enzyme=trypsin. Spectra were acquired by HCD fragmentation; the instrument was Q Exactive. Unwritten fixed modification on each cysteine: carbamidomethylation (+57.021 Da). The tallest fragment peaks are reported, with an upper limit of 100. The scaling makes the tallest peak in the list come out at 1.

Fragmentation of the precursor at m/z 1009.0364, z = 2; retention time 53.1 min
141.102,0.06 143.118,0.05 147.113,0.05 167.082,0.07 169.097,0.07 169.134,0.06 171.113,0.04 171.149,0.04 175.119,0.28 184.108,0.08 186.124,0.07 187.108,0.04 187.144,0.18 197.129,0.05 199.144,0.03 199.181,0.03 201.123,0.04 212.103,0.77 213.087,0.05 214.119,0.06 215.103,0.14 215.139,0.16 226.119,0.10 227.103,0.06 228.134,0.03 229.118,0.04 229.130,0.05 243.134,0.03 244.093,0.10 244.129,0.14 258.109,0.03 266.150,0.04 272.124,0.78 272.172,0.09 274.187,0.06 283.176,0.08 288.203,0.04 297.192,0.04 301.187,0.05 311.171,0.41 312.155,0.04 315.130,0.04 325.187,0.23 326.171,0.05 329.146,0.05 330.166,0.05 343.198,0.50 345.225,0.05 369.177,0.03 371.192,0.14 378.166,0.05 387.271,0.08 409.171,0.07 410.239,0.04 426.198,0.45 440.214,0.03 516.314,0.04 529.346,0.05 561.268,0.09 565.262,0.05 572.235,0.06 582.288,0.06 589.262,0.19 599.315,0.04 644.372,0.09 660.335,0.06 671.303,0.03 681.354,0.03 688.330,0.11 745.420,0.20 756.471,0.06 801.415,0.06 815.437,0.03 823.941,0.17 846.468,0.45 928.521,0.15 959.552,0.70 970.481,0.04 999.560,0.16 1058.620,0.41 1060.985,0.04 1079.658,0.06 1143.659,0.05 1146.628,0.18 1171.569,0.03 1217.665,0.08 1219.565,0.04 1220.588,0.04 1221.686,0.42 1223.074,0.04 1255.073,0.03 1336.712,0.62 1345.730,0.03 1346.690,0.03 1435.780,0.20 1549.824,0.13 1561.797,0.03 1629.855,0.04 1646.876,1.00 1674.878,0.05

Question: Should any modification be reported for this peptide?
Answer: Yes, modified as follows: deamidation on N2.

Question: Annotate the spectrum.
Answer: 175.119 y1, 274.187 y2, 387.271 y3, 516.314 y4, 644.372 y5, 745.420 y6, 846.468 y7, 959.552 y8, 1058.620 y9, 1221.686 y10, 1336.712 y11, 1435.780 y12, 1549.824 y13, 1646.876 y14, 823.941 y14(2+), 215.103 b2, 272.124 b3, 371.192 b4, 582.288 b6, 681.354 b7, 1629.855 y14-NH3, 565.262 b6-NH3, 187.108 a2, 244.129 a3, 343.198 a4, 169.134 internal VP-CO, 184.108 internal PN-CO, 186.124 internal NV-CO, 187.144 internal LT-CO, 197.129 internal VP, 212.103 internal PN, 214.119 internal NV, 215.139 internal LT, 243.134 internal EL, 258.109 internal QE, 311.171 internal VPN, 329.146 internal NVD, 369.177 internal N[Deamidated]GVP, 378.166 internal VDY, 410.239 internal VPNV, 426.198 internal PNVD, 589.262 internal PNVDY, 688.330 internal PNVDYV

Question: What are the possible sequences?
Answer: VN[Deamidated]GVPNVDYVLTTQELVR (confidence 98%)

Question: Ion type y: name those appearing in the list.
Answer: y1, y2, y3, y4, y5, y6, y7, y8, y9, y10, y11, y12, y13 and y14.